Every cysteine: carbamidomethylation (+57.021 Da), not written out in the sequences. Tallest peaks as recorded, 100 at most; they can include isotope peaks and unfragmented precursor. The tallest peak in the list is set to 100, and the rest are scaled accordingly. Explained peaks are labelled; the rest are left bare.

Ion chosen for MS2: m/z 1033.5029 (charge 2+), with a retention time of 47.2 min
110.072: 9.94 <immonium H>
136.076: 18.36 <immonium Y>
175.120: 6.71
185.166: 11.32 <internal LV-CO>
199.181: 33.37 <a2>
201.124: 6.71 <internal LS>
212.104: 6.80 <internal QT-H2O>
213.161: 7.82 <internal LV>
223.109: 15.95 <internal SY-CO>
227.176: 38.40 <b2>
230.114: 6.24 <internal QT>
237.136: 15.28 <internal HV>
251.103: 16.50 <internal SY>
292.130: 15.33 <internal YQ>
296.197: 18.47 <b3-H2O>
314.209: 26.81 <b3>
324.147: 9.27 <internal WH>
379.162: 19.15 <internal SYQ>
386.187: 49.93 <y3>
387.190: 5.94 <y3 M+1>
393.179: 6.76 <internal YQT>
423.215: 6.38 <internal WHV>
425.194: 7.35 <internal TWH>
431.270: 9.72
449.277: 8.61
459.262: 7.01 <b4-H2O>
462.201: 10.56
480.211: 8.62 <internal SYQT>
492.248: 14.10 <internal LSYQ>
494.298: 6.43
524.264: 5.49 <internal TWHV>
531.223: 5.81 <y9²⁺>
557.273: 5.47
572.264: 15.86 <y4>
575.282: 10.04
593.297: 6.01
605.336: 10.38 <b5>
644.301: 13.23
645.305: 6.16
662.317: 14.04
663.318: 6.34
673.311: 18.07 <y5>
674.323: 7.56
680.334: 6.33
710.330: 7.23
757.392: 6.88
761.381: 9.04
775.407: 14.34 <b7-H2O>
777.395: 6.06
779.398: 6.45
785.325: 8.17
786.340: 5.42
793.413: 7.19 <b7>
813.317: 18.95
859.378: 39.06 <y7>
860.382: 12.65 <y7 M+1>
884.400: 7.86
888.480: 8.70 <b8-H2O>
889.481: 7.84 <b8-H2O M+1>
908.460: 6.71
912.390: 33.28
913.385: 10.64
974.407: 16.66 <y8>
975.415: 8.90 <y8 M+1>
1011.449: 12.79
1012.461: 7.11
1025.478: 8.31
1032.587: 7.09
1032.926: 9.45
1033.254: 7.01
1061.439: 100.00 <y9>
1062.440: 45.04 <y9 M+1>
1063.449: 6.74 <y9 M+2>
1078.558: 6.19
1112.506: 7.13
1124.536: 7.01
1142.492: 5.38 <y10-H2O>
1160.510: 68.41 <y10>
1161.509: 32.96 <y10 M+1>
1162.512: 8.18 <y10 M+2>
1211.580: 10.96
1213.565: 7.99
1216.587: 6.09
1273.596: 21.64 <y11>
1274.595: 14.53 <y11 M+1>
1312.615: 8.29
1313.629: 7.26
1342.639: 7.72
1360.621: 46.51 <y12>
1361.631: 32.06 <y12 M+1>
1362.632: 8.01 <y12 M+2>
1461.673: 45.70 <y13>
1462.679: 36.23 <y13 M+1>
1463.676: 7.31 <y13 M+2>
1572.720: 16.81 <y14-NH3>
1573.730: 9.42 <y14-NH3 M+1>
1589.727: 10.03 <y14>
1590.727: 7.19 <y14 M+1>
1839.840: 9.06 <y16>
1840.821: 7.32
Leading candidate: LLSYQTSLVSDGETWHVM
Reliability: 99%
Modified residues: none
Theoretical neutral mass: 2064.9826 Da
Error: +4.2 ppm
Bonds covered: 13 of 17
Protein: D-3-phosphoglycerate dehydrogenase (PHGDH, O43175)
Protein positions: 492-509
Protein's organism: Homo sapiens
Observed mass: 2064.991 Da

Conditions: The material is from Homo sapiens. Fragmentation | HCD.